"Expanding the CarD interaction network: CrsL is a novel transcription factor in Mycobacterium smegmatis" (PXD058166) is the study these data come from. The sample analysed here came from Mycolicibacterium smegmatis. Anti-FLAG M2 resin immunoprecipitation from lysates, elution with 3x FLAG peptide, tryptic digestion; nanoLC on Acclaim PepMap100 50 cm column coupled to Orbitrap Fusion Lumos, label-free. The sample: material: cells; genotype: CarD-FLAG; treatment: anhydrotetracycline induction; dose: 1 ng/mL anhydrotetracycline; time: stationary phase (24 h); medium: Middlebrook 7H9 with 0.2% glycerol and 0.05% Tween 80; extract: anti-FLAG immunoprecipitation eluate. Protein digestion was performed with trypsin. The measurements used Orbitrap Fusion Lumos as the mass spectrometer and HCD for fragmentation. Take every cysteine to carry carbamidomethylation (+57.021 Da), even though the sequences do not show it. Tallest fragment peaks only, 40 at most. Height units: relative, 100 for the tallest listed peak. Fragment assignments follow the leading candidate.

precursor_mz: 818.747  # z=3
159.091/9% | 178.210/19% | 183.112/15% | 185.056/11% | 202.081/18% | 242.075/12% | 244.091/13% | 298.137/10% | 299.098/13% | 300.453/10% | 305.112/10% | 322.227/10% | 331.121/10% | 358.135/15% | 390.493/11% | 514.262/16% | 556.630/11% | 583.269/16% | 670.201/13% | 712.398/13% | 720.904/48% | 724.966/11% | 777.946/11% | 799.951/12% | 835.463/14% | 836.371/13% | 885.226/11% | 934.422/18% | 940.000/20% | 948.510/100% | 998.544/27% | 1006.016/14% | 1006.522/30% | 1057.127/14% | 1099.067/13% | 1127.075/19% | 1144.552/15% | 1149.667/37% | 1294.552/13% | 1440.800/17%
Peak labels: 712.398 (y6), 799.951 (y14²⁺), 835.463 (y15²⁺ +A), 948.510 (y17²⁺ +PE), 1006.016 (y18²⁺ +D), 1127.075 (y21²⁺ +GGQ), 202.081 (b2 +SN), 1149.667 (y10-NH3), 940.000 (y17-NH3²⁺), 185.056 (b2-NH3), 242.075 (b3-NH3), 299.098 (b4-NH3), 298.137 (internal-PEA), 358.135 (internal-GGQD), 583.269 (internal-PEAGID), 1006.522 (y18²⁺ M+1)
Match: SNGGQDPEAGIDFVNKLVTEHVK
Reliability: 90%
Formula: C106H168N30O37 | Theoretical neutral mass: 2453.2187 Da | Share of listed intensity explained: 50% | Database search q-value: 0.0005 | Source protein: Sulfate-binding protein (MSMEG_4533, A0R0W7) | Protein positions: 187-209 | Protein's organism: Mycolicibacterium smegmatis | Residues the ladder does not order: S1-N2, G3-Q5, P7-E8, G10-L17, V18-K23